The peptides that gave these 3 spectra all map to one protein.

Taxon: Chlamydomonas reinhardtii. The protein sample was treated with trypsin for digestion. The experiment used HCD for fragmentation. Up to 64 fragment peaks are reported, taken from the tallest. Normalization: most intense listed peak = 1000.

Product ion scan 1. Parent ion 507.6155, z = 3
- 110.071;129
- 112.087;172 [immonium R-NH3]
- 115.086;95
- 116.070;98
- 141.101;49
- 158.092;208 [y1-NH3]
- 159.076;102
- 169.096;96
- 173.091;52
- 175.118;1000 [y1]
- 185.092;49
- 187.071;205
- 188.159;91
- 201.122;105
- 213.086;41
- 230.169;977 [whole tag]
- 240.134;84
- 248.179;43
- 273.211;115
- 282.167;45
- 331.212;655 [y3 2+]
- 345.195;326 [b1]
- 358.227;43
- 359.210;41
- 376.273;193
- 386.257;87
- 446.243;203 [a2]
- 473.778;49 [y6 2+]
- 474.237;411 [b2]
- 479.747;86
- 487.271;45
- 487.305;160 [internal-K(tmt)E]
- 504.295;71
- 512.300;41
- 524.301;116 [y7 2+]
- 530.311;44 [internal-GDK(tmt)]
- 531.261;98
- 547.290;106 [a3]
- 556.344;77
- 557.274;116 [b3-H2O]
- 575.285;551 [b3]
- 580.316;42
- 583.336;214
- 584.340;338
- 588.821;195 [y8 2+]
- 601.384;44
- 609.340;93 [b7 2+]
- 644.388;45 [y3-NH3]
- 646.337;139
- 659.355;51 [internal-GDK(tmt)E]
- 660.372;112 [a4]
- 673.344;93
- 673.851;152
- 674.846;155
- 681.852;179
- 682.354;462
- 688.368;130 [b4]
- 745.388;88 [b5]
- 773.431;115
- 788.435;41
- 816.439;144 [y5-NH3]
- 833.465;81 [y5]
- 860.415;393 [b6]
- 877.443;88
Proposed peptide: (tmt)-DETIGDK(tmt)ER (99%)

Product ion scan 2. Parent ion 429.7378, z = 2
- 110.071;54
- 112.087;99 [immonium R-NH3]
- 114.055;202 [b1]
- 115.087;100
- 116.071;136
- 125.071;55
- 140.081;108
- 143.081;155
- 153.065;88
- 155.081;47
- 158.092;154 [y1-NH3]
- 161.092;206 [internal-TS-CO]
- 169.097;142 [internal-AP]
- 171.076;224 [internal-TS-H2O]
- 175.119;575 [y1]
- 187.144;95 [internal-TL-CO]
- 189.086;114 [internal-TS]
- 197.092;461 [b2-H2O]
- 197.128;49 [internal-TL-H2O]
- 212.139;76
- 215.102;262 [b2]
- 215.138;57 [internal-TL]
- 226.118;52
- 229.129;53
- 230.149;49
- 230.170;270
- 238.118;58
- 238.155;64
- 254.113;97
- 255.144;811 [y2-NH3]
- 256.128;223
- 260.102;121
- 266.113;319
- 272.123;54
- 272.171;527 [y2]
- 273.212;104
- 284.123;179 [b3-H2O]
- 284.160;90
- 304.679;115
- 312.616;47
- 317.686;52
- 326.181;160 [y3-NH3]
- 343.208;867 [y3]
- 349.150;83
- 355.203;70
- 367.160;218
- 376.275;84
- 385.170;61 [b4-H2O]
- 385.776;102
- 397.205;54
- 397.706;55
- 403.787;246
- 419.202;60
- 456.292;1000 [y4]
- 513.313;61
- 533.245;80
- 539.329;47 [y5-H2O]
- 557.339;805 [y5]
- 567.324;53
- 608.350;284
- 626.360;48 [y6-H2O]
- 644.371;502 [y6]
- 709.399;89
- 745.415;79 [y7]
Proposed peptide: (ac)-ATSTLAPR (99%)

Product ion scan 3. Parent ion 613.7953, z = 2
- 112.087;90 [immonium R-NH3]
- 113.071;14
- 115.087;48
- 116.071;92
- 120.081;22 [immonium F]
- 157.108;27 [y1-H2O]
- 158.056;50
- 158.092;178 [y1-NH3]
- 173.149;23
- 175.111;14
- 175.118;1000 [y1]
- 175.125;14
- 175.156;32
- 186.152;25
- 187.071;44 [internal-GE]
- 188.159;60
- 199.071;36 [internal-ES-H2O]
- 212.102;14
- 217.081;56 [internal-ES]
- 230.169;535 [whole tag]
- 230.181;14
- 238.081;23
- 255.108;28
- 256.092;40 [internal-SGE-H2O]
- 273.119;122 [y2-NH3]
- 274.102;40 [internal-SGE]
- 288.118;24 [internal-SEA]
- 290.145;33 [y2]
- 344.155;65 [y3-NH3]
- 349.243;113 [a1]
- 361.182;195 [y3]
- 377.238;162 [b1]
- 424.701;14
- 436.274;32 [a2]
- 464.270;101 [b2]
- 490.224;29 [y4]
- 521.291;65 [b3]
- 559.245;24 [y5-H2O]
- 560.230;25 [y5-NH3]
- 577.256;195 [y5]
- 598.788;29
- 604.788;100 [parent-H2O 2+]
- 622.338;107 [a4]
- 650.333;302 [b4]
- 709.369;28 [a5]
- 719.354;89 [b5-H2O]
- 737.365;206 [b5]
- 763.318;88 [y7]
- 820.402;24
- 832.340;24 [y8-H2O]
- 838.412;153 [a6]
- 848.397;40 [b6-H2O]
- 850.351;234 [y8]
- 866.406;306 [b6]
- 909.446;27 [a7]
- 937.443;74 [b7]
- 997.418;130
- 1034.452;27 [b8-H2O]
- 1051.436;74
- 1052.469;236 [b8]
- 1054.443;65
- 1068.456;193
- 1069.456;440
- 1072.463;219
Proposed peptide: (tmt)-FSGESEADR (99%)

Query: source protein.
Uncharacterized protein (CHLRE_04g217914v5, A0A2K3DTF4).

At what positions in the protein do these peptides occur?
ATSTLAPR (2-9), FSGESEADR (695-703), DETIGDKER (917-925).

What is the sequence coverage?
The protein has 1316 residues and they cover 26 of them (2%).